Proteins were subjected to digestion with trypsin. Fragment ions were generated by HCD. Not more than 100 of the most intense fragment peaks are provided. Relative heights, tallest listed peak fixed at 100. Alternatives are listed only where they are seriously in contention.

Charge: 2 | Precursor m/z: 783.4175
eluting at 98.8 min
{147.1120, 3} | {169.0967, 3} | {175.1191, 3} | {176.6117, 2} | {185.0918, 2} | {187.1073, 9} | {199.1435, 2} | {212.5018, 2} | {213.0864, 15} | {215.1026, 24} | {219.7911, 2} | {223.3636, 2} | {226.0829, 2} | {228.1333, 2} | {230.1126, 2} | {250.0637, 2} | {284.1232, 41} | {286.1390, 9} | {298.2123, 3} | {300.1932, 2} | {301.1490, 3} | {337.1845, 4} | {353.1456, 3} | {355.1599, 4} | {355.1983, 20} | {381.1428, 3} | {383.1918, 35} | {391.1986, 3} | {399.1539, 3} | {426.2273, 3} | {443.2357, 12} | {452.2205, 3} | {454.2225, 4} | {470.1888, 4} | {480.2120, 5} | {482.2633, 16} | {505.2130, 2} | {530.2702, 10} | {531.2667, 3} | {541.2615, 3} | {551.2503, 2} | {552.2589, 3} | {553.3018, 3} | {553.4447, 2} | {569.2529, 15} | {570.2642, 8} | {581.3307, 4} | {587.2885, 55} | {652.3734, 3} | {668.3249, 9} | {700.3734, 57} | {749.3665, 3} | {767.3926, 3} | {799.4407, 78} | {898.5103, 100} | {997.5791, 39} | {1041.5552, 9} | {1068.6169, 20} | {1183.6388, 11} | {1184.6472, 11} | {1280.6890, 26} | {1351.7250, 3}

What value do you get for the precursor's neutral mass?
1564.820 Da, i.e. (m/z − 1.00728) × 2.

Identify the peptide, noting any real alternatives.
VDAPDAVVVIGSGPNR
How sure: high, 99%

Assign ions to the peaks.
y9	898.51
y8	799.44
y7	700.37
y6	587.29
internal DAP	284.12
y10	997.58
b4	383.19
y13	1280.69
b2	215.10
a4	355.20
y11	1068.62
internal PDAVV	482.26
internal PD	213.09
b6	569.25
y4	443.24
y12 13C	1184.65
y12	1183.64
y5	530.27
b3	286.14
b7	668.32
a2	187.11
y6-17	570.26
b5-18	480.21
internal APDA	355.16
internal PDAVVV	581.33
internal VVV	298.21
y1	175.12
y14	1351.73
a6	541.26
b8	767.39
internal AP	169.10
internal DAPD	399.15
b6-18	551.25
internal VV	199.14
internal PD-28	185.09